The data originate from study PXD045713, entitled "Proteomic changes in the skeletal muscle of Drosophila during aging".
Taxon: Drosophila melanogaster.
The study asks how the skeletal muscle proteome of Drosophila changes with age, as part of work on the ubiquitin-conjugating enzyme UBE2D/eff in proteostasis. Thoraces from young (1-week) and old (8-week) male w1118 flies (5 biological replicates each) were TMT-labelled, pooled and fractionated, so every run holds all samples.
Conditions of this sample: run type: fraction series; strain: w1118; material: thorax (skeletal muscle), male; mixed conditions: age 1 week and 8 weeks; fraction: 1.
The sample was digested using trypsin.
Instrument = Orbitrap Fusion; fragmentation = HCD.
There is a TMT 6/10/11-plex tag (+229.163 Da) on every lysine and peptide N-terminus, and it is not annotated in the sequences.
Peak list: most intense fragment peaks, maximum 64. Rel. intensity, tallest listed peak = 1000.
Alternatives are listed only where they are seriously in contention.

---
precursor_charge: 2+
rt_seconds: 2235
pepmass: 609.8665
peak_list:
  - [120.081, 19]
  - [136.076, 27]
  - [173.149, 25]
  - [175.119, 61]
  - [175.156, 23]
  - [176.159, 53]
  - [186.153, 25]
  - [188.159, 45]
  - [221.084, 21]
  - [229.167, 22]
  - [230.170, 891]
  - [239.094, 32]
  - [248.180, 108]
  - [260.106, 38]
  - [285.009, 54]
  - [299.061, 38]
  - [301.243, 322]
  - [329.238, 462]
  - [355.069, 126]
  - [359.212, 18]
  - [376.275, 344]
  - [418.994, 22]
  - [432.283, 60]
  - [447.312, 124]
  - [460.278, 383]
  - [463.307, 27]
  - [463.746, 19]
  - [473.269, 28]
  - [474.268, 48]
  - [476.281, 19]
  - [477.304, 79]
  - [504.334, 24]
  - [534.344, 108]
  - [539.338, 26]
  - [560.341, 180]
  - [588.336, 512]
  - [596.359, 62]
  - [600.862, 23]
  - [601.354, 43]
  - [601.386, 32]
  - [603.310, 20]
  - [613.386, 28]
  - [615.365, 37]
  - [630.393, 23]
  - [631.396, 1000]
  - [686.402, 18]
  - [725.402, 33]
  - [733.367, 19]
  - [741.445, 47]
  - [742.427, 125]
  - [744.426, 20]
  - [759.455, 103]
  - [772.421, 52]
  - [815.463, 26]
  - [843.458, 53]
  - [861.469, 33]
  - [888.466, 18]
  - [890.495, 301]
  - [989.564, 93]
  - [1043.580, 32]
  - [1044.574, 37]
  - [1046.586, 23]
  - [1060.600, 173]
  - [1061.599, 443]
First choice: VMQPSAK (prob. 0.99)
Chemical formula: C48[13C]8H97N11[15N]2O14S | Explained intensity: 72% | Backbone bonds with an ion: 6 of 6 | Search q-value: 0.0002 | Species: Drosophila melanogaster | Observed mass: 1217.718 Da | Order not shown by the fragments: none
Annotated peaks: 631.396 is y4 | 230.170 is tag ion | 588.336 is b3 | 329.238 is b1 | 460.278 is b2 | 376.275 is y1 | 301.243 is a1 | 890.495 is y6 | 560.341 is a3 | 742.427 is y5-NH3 | 447.312 is y2 | 534.344 is y3 | 759.455 is y5 | 432.283 is a2 | 843.458 is b6 | 772.421 is b5 | 741.445 is y5-H2O | 601.354 is precursor-NH3++ | 260.106 is int MQ | 613.386 is y4-H2O | 815.463 is a6 | 600.862 is precursor-H2O++ | 744.426 is a5